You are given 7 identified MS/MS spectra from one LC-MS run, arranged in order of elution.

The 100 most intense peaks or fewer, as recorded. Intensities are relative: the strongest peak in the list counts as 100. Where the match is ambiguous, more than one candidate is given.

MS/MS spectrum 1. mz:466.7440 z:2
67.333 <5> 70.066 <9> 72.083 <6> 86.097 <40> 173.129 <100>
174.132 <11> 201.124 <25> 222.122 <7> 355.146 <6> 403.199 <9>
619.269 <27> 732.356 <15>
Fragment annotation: 403.199: y_3+; 619.269: y_5+; 732.356: y_6+; 201.124: b_2+; 173.129: a_2+; 86.097: imm L/I; 174.132: a_2+ isotope
Putative peptide: SLLSENNR, 90%
Theoretical neutral mass: 931.4723 Da | Mass error: +1.2 ppm | Protein: Membrane protein (SP_0859, A0A0H2UPN3) | Residues: 148-155 | Organism: Streptococcus pneumoniae

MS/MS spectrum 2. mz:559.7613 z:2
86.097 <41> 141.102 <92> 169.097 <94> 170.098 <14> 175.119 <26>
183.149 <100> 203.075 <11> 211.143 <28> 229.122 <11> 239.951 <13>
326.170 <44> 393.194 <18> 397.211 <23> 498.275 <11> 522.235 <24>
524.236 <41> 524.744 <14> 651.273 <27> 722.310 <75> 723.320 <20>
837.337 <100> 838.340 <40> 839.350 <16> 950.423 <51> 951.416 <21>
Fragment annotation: 175.119: y_1+; 393.194: y_3+; 522.235: y_4+; 651.273: y_5+; 722.310: y_6+; 837.337: y_7+; 950.423: y_8+; 524.236: y_9++; 169.097: b_2+; 397.211: b_4+; 141.102: a_2+; 183.149: PL-CO internal; 211.143: PL internal; 326.170: PLD internal; 86.097: imm L/I; 170.098: b_2+ isotope; 838.340: y_7+ isotope; 839.350: y_7+ 2nd isotope
Putative peptide: APLDAEEMSR, 99%
Theoretical neutral mass: 1117.5074 Da | Mass error: +0.6 ppm | Protein: Magnesium transporter, CorA family (SP_0185, A0A0H2UNC1) | Residues: 50-59 | Organism: Streptococcus pneumoniae

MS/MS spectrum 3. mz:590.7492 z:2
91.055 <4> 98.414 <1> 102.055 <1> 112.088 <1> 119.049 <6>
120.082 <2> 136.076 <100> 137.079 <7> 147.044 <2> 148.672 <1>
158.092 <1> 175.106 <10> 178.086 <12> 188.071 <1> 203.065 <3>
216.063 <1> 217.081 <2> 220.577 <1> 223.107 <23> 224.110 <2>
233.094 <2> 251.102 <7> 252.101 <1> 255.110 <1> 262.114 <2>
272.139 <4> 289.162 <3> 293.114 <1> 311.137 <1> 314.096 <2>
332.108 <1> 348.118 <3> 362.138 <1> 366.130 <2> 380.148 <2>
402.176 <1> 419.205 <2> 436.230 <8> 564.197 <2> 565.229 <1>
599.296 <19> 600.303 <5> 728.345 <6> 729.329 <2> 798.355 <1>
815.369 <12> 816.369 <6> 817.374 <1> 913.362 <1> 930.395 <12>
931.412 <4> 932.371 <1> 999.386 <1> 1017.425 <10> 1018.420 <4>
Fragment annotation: 289.162: y_2+; 436.230: y_3+; 599.296: y_4+; 815.369: y_6+; 930.395: y_7+; 1017.425: y_8+; 251.102: b_2+; 366.130: b_3+; 158.092: y_1-NH3+; 272.139: y_2-NH3+; 419.205: y_3-NH3+; 913.362: y_7-NH3+; 233.094: b_2-H2O+; 348.118: b_3-H2O+; 564.197: b_5-H2O+; 223.107: a_2+; 203.065: SD internal; 217.081: SE internal; 293.114: EY internal; 311.137: YF internal; 314.096: DSE-H2O internal; 332.108: DSE internal; 362.138: SEY-H2O internal; 380.148: SEY internal; 102.055: imm E; 112.088: imm R-NH3; 120.082: imm F; 136.076: imm Y; 137.079: imm Y isotope; 224.110: a_2+ isotope; 600.303: y_4+ isotope; 816.369: y_6+ isotope; 817.374: y_6+ 2nd isotope; 1018.420: y_8+ isotope
Putative peptide: YSDSEYFNR, 99%
Theoretical neutral mass: 1179.4833 Da | Mass error: +0.5 ppm | Protein: Cell shape-determining protein (SP_1548, A0A0H2UR15) | Residues: 217-225 | Organism: Streptococcus pneumoniae

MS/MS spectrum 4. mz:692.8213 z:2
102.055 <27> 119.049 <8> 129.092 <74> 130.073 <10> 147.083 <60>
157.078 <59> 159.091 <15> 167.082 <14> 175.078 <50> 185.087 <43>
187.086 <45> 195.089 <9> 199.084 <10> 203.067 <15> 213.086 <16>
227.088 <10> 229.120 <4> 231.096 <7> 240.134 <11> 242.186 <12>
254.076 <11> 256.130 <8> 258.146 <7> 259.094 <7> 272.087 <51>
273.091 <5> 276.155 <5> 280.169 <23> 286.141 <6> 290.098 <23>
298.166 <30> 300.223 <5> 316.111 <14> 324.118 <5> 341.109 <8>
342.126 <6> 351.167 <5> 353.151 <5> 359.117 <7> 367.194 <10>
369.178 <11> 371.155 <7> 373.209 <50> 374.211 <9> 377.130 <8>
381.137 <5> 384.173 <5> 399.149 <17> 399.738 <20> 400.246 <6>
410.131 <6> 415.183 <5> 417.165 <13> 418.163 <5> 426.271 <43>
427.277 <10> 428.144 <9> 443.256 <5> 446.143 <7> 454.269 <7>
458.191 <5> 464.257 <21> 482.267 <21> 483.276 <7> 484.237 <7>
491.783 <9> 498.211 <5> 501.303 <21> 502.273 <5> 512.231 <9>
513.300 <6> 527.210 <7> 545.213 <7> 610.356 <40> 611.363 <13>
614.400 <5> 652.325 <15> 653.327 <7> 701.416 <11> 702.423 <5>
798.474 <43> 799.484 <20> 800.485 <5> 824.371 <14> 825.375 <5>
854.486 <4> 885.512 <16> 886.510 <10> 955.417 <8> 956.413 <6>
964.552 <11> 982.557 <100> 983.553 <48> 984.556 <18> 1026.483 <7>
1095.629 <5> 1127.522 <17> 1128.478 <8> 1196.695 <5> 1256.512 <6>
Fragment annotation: 652.325: y_5+; 384.173: y_6++; 824.371: y_7+; 955.417: y_8+; 1127.522: y_10+; 258.146: b_2+; 240.134: b_2-H2O+; 102.055: imm E; 653.327: y_5+ isotope; 825.375: y_7+ isotope; 956.413: y_8+ isotope
Putative peptide: KETAMGDFAQMR, 90%
Theoretical neutral mass: 1383.6275 Da | Mass error: +0.4 ppm | Protein: Amino acid ABC transporter, amino acid-binding protein/permease protein (SP_0453, A0A0H2UNP9) | Residues: 170-181 | Organism: Streptococcus pneumoniae
Probably co-isolated: SSDSSVGEETLPSPSLKPEK, charge 3, m/z 692.01; its peaks: 276.155: y_2+; 290.098: b_3+; 373.209: y_3+; 377.130: b_4+; 501.303: y_4+; 701.416: y_6+; 798.474: y_7+; 885.512: y_8+; 982.557: y_9+; 1196.695: y_11+

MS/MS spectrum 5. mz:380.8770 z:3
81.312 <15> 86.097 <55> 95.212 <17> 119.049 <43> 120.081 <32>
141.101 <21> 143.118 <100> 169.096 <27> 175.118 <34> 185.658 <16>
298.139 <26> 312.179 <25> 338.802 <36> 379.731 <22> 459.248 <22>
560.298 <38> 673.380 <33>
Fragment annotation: 175.118: y_1+; 312.179: y_2+; 459.248: y_3+; 560.298: y_4+; 673.380: y_5+; 143.118: a_2+; 141.101: PA-CO internal; 169.096: PA internal; 298.139: PAE internal; 86.097: imm L/I; 120.081: imm F
Putative peptide: GIPAEITFHR, 99%
Theoretical neutral mass: 1139.6087 Da | Mass error: +0.4 ppm

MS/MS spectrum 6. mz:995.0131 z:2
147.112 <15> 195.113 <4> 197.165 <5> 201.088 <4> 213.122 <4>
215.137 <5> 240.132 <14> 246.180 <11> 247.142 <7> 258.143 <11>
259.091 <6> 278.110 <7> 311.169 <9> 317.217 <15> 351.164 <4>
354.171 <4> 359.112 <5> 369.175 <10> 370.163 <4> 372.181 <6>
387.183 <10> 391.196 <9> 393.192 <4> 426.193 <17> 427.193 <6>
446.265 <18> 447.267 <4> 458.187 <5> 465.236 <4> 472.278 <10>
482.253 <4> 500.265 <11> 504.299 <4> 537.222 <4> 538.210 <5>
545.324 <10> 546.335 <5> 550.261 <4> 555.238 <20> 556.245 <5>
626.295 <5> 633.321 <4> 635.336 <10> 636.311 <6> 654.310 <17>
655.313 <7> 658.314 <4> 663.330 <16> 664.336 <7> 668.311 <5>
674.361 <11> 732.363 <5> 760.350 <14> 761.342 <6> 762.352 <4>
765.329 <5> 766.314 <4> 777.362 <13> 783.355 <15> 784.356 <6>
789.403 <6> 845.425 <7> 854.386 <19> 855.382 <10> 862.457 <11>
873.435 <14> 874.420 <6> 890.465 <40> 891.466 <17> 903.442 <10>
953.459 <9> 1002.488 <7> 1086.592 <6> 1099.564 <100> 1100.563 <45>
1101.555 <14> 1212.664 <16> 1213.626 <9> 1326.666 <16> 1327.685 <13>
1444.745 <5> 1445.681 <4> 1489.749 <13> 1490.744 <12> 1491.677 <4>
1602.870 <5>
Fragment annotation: 147.112: y_1+; 246.180: y_2+; 317.217: y_3+; 446.265: y_4+; 545.324: y_5+; 674.361: y_6+; 789.403: y_7+; 903.442: y_8+; 1002.488: y_9+; 1099.564: y_10+; 1212.664: y_11+; 1326.666: y_12+; 1489.749: y_13+; 258.143: b_2+; 387.183: b_3+; 500.265: b_4+; 663.330: b_5+; 777.362: b_6+; 890.465: b_7+; 1086.592: b_9+; 240.132: b_2-H2O+; 369.175: b_3-H2O+; 370.163: b_3-NH3+; 482.253: b_4-H2O+; 760.350: b_6-NH3+; 873.435: b_7-NH3+; 472.278: a_4+; 635.336: a_5+; 201.088: EA internal; 259.091: EE internal; 278.110: YN internal; 311.169: PVN internal; 391.196: LYN internal; 458.187: VNDE internal; 555.238: PVNDE internal; 654.310: PVNDEV internal; 447.267: y_4+ isotope; 556.245: PVNDE internal isotope; 655.313: PVNDEV internal isotope; 664.336: b_5+ isotope; 891.466: b_7+ isotope; 1100.563: y_10+ isotope; 1490.744: y_13+ isotope
Putative peptide: KEELYNLPVNDEVEAVK, 99%
Theoretical neutral mass: 1988.0102 Da | Mass error: +0.7 ppm | Protein: Septation ring formation regulator EzrA (ezrA, Q97RK0) | Residues: 42-58 | Organism: Streptococcus pneumoniae

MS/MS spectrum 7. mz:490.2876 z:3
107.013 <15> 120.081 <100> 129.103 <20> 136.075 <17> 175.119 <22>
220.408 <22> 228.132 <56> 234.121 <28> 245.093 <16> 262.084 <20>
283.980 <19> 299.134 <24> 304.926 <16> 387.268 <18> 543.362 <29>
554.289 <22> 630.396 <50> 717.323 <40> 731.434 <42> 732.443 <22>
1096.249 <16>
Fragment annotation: 175.119: y_1+; 387.268: y_3+; 543.362: y_5+; 630.396: y_6+; 731.434: y_7+; 228.132: b_2+; 299.134: PSN internal; 732.443: y_7+ isotope
Putative peptide: LNIPSNVTSGVIVR, 90%
Theoretical neutral mass: 1467.8409 Da | Mass error: +0.0 ppm | Protein: Serine protease (SP_2239, A0A0H2US63) | Residues: 309-322 | Organism: Streptococcus pneumoniae

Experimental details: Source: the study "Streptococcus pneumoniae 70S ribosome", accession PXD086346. Derived from Streptococcus pneumoniae TIGR4. enzyme=trypsin. The measurements were made on Q Exactive HF.